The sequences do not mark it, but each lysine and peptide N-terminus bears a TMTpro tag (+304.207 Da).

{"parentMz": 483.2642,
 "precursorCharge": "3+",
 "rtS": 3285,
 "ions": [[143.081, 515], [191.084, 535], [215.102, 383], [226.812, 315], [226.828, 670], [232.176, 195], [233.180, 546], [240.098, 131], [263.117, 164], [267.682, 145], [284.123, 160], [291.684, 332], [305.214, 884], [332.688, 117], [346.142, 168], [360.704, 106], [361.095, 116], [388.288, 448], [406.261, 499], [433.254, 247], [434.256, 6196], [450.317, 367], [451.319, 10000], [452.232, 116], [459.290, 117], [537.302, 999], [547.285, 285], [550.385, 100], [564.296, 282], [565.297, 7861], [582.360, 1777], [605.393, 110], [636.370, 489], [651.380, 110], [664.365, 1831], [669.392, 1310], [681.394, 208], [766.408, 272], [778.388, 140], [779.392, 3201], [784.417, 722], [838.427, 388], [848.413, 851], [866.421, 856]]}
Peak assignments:
y1 +K 451.319
y2 +M 582.360
y2^2 291.684
y3 +S 669.392
y4 +D 784.417
b1 +E 434.256
b2 +M 565.297
b3 +V 664.365
b4 +D 779.392
b5 +S 866.421
y3-H2O 651.380
y4-H2O 766.408
b2-H2O 547.285
b5-H2O 848.413
a1 406.261
a2 537.302
a3 636.370
a5 838.427
internal VD 215.102
internal MVD 346.142
whole tag 305.214
Hits:
1) EMVDSMK (0.99)
PTMs: only the fixed ones; Elemental formula: C49[13C]14H108N10[15N]4O19S2; Theoretical neutral mass: 1446.7708 Da; Mass error: +0.0 ppm; Matched intensity: 87%; Backbone bonds with an ion: 6 of 6; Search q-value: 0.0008; Neutral mass: 1446.771 Da

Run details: Digested with trypsin. Instrument: Orbitrap Fusion Lumos.